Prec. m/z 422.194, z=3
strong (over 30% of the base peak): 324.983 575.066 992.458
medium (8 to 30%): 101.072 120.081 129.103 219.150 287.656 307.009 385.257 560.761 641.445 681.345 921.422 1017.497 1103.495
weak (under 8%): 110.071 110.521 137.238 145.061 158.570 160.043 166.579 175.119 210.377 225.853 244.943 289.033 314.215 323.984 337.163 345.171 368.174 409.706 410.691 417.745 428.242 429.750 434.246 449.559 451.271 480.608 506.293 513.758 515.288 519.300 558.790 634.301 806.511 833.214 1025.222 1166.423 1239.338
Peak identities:
175.12 → y1
287.66 → y4(2+)
345.17 → y5(2+)
410.69 → y6(2+)
921.42 → y7
992.46 → y8
560.76 → y9(2+)
145.06 → b2
1103.50 → y9-NH3
101.07 → imm. Q
Sequence: GSQATMDERNR (very high, 99%)
Modifications: none
Theoretical neutral mass: 1263.5626 Da
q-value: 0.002
Source protein: Beta-lactamase (blaTEM-1, Q4AE67)
Taxon: Escherichia coli
Measured neutral mass: 1263.560 Da
Termini: one end was not made by the enzyme
Order taken from the database: G1-S2, E8-N10

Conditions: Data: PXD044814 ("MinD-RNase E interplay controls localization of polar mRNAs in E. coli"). The biological source of the sample is Escherichia coli. The sample: strain: chi1488 (minicell-producing); material: minicells (cell poles); extract: anti-GFP pull-down of MS2-GFP-bound RNA, on-bead tryptic digest. Enzyme: trypsin. The mass spectrometer used for acquisition was Q Exactive Plus. The software merged each recognised isotope cluster into one peak at charge 1.